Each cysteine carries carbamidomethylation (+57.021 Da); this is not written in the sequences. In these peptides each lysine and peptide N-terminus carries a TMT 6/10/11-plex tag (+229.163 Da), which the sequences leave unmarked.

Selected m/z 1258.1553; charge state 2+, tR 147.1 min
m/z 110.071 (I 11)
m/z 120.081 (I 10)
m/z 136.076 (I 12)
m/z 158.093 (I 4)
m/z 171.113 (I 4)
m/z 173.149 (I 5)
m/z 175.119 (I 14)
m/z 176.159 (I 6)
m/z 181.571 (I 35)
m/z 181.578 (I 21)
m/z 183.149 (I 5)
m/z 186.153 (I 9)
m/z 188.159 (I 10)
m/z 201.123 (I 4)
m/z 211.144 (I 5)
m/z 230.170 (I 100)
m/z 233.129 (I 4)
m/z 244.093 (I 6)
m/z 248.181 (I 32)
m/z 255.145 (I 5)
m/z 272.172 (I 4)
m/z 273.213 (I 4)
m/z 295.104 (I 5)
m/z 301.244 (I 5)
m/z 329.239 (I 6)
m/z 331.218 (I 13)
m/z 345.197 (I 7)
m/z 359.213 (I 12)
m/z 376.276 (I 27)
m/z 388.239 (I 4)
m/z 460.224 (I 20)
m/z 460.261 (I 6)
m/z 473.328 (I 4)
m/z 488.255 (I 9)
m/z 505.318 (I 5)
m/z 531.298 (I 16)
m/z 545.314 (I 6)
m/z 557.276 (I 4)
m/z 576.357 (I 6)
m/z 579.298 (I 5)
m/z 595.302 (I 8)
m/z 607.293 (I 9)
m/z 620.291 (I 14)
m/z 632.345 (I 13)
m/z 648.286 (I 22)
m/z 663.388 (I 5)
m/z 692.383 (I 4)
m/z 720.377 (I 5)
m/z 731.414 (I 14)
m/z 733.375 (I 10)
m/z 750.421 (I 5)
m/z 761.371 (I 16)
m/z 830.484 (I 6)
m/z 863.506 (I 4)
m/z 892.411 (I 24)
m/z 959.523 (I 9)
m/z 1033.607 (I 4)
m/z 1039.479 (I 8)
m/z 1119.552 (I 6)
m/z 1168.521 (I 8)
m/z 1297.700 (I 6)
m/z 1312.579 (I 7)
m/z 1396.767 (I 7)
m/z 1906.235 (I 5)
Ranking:
* EECLMFESGAVAVLSSAEK	probable, 90%
Mods: only the fixed ones
Chemical formula: C103[13C]8H181N23[15N]2O36S2
Precursor error: +8.3 ppm
Share of listed intensity explained: 46%
Bond coverage: 15 of 18
Organism: Mus musculus
Measured neutral mass: 2514.296 Da
Order taken from the database: S8-G9, A10-V11, A12-V13
Annotation: 376.276 is y1, 505.318 is y2, 576.357 is y3, 663.388 is y4, 750.421 is y5, 863.506 is y6, 1033.607 is y8, 359.213 is b1, 488.255 is b2, 648.286 is b3, 761.371 is b4, 892.411 is b5, 1039.479 is b6, 1168.521 is b7, 1312.579 is b9, 331.218 is a1, 460.261 is a2, 620.291 is a3, 733.375 is a4, 120.081 is immonium F, 230.170 is intact tag

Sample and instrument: The sample was taken from Mus musculus. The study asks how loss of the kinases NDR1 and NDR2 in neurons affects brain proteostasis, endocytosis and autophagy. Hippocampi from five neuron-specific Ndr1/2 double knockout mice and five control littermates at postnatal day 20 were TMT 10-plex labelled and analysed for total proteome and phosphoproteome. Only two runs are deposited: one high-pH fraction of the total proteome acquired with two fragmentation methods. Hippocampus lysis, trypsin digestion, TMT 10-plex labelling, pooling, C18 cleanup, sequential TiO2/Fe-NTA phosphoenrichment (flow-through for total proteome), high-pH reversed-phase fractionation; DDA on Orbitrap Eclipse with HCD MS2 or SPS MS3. Conditions of this sample: strain: C57BL/6J background; material: hippocampus; time: postnatal day 20; extract: total proteome (phospho-enrichment flow-through), high-pH reversed-phase fraction; tmt mix: 5 control and 5 Ndr1/2 double knockout hippocampi; fraction: high-pH fraction 4. Peptides were produced with trypsin as the protease. Instrument = Orbitrap Eclipse; fragmentation = HCD.